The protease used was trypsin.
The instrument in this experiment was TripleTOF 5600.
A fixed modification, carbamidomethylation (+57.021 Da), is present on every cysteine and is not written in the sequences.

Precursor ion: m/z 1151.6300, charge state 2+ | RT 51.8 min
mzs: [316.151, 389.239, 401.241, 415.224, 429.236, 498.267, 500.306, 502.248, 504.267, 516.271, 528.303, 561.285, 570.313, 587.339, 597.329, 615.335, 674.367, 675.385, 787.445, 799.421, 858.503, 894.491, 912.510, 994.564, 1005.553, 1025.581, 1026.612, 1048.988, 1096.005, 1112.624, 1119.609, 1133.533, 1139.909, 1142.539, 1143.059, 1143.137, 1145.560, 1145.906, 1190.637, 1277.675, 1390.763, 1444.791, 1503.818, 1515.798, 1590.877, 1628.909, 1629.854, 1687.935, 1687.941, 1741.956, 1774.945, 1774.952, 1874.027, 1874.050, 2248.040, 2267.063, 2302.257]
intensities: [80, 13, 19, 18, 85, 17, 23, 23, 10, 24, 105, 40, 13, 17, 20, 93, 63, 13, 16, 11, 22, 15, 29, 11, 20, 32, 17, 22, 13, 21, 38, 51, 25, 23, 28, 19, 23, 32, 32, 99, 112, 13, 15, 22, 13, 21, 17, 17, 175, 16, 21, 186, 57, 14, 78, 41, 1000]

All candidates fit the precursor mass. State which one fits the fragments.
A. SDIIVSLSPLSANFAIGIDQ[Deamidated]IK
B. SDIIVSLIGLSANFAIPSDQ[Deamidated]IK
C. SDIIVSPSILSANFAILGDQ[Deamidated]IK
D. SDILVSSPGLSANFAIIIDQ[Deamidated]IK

SDIIVSPSILSANFAILGDQ[Deamidated]IK, listed as C.

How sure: 0.95
Peak assignments:
- 2302.257: parent
- 1774.952: y17
- 1390.763: y13
- 528.303: b5
- 1277.675: y12
- 615.335: b6
- 429.236: b4
- 316.151: b3
- 674.367: y6
- 1874.027: y18
- 561.285: y5
- 1119.609: y10
- 1025.581: b10
- 1190.637: y11
- 912.510: b9
- 500.306: a5
- 858.503: y8
- 1515.798: b15
- 1112.624: b11
- 1628.909: b16
- 597.329: b6-H2O
- 1005.553: y9
- 1143.137: parent-NH3^2+
- 401.241: a4
- 587.339: a6
- 1687.935: y16
- 1741.956: b17
- 787.445: y7
- 894.491: b9-H2O
- 1503.818: y14
- 1590.877: y15
- 389.239: y3
- 1444.791: b14
- 799.421: b8
- 504.267: y4